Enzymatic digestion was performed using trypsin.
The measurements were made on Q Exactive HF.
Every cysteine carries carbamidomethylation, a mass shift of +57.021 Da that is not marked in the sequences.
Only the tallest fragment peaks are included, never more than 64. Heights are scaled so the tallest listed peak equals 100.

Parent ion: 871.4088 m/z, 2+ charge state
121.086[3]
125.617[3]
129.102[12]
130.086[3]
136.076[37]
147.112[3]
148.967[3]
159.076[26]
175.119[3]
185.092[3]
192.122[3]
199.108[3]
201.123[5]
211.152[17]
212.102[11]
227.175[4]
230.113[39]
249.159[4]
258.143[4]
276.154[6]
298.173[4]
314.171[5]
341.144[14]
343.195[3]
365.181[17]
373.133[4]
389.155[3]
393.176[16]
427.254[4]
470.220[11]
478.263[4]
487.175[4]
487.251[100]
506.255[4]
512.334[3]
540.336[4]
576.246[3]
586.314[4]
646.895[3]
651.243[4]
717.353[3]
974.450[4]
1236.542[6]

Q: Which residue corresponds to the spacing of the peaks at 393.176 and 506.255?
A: The spacing comes out at 113.079. That corresponds to leucine or isoleucine (L/I), residue mass 113.084.

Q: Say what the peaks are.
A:
147.112 y1+ +K
276.154 y2+ +E
487.251 y4+ +PN
586.314 y5+ +V
717.353 y6+ +M
974.450 y8+ +EQ
1236.542 y10+ +FD
159.076 b2+ +TG
230.113 b3+ +A
393.176 b4+ +Y
506.255 b5+ +I
129.102 y1-H2O+
130.086 y1-NH3+
258.143 y2-H2O+
470.220 y4-NH3+
212.102 b3-H2O+
365.181 a4+
478.263 a5+
341.144 internal PNE
373.133 internal DEQ
136.076 immonium Y

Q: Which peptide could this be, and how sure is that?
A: TGAYIFDEQMVPNEK
Assignment confidence: 99%

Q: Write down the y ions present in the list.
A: y1, y2, y4, y5, y6, y8 and y10.

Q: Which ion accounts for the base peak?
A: m/z 487.251 is y4+: the last 4 residues (PNEK), charge 1+.